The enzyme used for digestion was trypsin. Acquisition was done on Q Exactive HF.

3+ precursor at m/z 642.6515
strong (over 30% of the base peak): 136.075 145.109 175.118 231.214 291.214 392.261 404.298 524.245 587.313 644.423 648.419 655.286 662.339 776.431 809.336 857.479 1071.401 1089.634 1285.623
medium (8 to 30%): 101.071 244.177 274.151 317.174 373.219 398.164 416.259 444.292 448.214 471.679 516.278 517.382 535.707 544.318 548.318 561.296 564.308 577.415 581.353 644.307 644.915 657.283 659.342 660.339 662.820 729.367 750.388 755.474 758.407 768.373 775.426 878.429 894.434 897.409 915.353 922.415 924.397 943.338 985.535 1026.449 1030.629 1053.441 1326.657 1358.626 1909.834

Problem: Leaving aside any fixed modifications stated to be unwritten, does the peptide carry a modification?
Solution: Affirmative: an iTRAQ 4-plex tag on the N-terminus.

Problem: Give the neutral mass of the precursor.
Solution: In daltons, 1924.933, from (m/z − 1.00728) × 3.

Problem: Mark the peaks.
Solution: y(1) +R = 175.12, y(4) +GSE = 448.21, y(5) +I = 561.30, y(6) +T = 662.34, y(7) +I = 775.43, b(3) +[+144.1021]-SYE = 524.25, b(4) +M = 655.29, y(7)-NH3 = 758.41, y(9)-NH3 = 985.54, int(PDGQ) = 398.16, immonium Q = 101.07, immonium Y = 136.08, tag ion = 145.11

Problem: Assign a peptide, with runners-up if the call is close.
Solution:
* [+144.1021]-SYEMPDGQVITIGSER, probability 0.99

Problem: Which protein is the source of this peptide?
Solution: Actin (TRITD_1Bv1G156530, A0A9R0QZR3, Triticum turgidum), residues 240 to 255 (other genes whose proteins hold it: 3).

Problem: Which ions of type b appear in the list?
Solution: b3 and b4.

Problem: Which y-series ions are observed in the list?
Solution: y1, y4, y5, y6 and y7.

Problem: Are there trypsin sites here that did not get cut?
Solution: It has none.